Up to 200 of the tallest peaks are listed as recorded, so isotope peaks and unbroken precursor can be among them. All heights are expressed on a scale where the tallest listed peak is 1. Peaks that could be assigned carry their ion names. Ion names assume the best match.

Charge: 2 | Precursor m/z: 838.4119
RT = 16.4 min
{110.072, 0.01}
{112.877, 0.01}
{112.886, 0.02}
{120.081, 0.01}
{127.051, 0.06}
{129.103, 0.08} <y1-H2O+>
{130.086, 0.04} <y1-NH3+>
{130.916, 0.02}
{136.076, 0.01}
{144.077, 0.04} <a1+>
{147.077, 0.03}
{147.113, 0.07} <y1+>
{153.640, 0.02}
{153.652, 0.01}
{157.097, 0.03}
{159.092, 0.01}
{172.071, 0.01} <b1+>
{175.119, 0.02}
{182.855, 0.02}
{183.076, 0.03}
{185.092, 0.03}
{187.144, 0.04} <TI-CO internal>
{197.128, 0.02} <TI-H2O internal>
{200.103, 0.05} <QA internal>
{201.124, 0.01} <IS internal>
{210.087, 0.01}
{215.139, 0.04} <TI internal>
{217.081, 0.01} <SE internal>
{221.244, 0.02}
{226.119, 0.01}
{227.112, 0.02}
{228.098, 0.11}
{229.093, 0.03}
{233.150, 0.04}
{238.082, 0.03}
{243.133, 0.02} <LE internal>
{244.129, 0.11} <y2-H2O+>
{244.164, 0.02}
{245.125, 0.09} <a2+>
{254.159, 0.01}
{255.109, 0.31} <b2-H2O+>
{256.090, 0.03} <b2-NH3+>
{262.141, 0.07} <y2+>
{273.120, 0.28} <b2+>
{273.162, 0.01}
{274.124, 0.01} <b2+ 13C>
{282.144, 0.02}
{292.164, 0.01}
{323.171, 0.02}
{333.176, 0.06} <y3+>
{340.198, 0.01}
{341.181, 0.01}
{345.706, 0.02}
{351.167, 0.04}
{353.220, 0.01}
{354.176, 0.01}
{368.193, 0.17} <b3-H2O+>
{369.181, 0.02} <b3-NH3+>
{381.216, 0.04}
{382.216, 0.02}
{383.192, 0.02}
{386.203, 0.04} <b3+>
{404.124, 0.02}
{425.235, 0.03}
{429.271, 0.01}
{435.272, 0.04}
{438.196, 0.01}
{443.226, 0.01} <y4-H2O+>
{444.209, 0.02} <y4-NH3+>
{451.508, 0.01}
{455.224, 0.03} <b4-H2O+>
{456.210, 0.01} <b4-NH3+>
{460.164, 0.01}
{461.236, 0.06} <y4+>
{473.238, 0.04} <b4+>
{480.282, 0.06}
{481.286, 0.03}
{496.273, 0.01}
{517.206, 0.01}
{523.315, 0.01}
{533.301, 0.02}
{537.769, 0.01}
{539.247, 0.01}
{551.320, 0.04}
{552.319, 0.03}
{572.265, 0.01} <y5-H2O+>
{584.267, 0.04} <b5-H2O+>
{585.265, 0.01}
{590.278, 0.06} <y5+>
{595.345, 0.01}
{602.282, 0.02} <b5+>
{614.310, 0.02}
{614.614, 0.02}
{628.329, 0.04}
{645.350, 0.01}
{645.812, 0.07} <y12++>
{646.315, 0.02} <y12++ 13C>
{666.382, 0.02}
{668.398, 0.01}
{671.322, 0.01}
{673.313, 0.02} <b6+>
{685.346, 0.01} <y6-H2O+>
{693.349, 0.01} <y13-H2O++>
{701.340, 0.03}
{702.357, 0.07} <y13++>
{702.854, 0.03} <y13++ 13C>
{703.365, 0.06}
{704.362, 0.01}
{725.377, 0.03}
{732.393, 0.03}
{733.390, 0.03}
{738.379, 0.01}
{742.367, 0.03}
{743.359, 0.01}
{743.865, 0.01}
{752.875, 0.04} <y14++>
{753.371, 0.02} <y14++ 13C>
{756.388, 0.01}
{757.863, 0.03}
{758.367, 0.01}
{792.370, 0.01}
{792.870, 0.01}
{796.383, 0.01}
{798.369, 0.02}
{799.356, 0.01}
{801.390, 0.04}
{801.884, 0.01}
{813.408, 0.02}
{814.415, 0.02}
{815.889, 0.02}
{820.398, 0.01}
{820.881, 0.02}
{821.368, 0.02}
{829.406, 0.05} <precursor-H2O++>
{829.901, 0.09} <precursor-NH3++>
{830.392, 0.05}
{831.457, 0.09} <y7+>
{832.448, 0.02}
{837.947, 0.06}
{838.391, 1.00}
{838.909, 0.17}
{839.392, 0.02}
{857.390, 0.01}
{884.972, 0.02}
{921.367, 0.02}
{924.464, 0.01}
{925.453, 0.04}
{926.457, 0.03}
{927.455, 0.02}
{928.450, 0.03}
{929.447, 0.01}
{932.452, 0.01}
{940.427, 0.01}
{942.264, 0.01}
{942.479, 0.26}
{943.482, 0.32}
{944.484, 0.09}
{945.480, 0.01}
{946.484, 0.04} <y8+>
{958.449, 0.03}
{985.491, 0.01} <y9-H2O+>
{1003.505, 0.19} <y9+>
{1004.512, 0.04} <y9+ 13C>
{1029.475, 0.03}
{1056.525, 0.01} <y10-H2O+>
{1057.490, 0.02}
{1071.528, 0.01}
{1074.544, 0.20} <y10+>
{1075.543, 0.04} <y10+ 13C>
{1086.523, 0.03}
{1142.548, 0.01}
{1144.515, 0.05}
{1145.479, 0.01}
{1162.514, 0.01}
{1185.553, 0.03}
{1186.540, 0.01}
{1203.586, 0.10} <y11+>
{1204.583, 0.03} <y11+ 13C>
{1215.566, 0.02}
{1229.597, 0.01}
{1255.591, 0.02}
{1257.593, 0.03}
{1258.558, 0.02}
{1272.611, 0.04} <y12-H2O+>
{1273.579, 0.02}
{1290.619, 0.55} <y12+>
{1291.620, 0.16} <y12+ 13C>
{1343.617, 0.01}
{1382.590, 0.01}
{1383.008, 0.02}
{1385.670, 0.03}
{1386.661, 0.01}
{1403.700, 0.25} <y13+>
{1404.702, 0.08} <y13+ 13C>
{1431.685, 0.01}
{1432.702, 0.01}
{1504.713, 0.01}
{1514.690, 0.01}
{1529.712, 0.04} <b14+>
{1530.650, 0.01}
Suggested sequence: [Carbamidomethyl]-NTISEAGDKLEQADK, fair, 80%; another sequence or form, speculative, 20%
Measured neutral mass: 1674.809 Da

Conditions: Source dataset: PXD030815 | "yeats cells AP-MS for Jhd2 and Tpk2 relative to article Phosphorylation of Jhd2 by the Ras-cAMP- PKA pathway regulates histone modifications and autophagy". The analysed material came from Saccharomyces cerevisiae. Sample details: material: affinity-purified protein complexes from cell lysate; medium: YPD rich medium; time: grown to OD600 1.0; extract: anti-FLAG or IgG bead affinity purification, on-bead trypsin digest. Proteins were digested with trypsin. The peptide ions were fragmented by HCD; the mass spectrometer was Q Exactive HF.